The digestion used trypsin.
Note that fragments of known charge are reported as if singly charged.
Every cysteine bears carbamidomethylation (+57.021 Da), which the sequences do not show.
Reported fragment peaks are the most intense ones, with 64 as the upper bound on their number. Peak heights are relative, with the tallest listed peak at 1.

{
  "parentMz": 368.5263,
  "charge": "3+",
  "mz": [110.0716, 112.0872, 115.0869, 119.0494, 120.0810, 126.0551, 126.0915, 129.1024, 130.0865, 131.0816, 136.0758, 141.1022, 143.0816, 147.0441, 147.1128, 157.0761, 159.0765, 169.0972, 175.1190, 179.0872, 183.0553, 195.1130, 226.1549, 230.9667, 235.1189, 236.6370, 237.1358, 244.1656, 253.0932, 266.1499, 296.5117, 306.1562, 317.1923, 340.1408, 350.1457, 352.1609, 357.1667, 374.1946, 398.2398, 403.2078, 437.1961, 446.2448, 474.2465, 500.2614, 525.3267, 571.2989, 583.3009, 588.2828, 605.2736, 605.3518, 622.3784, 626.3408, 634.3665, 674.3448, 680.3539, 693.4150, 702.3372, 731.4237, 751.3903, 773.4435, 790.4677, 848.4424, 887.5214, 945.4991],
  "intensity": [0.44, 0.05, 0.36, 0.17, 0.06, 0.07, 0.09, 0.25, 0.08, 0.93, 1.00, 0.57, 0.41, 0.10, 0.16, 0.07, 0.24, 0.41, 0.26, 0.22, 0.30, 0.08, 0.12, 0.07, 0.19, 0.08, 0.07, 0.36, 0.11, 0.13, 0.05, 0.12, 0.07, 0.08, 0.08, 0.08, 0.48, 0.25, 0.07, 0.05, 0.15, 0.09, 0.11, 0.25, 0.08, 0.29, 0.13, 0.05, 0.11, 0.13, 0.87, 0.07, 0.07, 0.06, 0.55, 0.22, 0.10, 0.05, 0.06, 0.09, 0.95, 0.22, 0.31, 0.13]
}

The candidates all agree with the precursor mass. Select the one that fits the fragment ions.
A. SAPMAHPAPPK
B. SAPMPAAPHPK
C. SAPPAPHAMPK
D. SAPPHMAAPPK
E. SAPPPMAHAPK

The answer is C. Totals of matched b and y ions: 5 for A, 5 for B, 9 for C, 6 for D and 6 for E.

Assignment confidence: 99%
Peak labels:
m/z 147.11: y1+
m/z 244.17: y2+
m/z 446.24: y4+
m/z 583.30: y5+
m/z 680.35: y6+
m/z 751.39: y7+
m/z 848.44: y8+
m/z 945.50: y9+
m/z 159.08: b2+
m/z 129.10: y1-H2O+
m/z 130.09: y1-NH3+
m/z 226.15: y2-H2O+
m/z 500.26: y10-NH3++
m/z 131.08: a2+
m/z 266.15: internal APP
m/z 306.16: internal APH
m/z 340.14: internal HAM
m/z 403.21: internal PAPH
m/z 437.20: internal PHAM
m/z 474.25: internal PAPHA
m/z 571.30: internal PPAPHA
m/z 110.07: immonium H